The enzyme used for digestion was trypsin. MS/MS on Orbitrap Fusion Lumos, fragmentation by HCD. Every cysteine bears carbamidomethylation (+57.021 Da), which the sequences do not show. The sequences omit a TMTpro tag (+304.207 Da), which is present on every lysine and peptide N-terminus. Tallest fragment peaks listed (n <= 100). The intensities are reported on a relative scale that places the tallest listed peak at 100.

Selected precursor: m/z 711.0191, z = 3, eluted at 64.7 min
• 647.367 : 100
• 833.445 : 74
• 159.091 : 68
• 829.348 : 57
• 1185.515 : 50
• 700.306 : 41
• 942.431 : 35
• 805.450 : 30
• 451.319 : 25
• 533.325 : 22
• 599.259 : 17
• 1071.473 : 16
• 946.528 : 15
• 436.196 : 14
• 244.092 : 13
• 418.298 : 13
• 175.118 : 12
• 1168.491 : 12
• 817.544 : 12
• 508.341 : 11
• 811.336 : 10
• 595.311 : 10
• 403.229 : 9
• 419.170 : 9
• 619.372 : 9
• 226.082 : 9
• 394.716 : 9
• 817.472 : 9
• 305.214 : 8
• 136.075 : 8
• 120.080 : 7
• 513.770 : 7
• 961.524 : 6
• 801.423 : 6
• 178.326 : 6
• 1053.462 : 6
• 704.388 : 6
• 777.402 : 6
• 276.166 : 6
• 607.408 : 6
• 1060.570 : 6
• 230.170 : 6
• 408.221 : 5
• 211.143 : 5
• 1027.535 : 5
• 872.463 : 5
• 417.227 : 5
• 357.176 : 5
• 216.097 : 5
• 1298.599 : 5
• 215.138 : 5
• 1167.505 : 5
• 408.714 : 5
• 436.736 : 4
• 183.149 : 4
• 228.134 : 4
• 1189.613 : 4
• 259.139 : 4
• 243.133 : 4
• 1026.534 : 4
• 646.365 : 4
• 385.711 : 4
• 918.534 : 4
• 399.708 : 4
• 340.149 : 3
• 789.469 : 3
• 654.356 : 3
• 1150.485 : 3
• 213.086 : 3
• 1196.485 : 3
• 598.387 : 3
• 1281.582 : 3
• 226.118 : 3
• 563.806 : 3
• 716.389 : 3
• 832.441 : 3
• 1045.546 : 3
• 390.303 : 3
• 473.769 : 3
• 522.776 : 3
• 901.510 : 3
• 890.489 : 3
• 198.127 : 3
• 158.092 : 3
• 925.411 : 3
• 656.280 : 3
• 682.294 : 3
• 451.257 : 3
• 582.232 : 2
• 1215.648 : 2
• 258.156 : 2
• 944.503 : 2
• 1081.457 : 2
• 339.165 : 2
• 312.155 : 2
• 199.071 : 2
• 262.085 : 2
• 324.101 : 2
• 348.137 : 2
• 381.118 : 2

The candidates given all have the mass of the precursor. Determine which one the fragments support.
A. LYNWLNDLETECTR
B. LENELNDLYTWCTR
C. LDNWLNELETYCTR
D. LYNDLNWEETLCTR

C, LDNWLNELETYCTR. b and y ions with a match: 4 for A, 4 for B, 17 for C and 4 for D.

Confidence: confident, 99%
Ion assignments: 647.367 -> b3, 833.445 -> b4, 159.091 -> imm(W), 829.348 -> y6, 1185.515 -> y9, 700.306 -> y5, 942.431 -> y7, 805.450 -> a4, 533.325 -> b2, 599.259 -> y4, 1071.473 -> y8, 946.528 -> b5, 436.196 -> y3, 244.092 -> int(NE), 418.298 -> b1, 175.118 -> y1, 1168.491 -> y9-17, 811.336 -> y6-18, 419.170 -> y3-17, 619.372 -> a3, 226.082 -> int(NE-18), 305.214 -> whole tag, 136.075 -> imm(Y), 1053.462 -> y8-18, 276.166 -> y2, 1060.570 -> b6, 357.176 -> int(LNE), 216.097 -> int(NE-28), 1298.599 -> y10, 215.138 -> int(EL-28), 1167.505 -> y9-18, 228.134 -> int(LN), 1189.613 -> b7, 259.139 -> y2-17, 243.133 -> int(EL), 918.534 -> a5, 1281.582 -> y10-17, 390.303 -> a1, 158.092 -> y1-17, 925.411 -> y7-17, 682.294 -> y5-18, 582.232 -> y4-17, 258.156 -> y2-18, 339.165 -> int(LNE-18), 262.085 -> int(CT), 324.101 -> int(YC)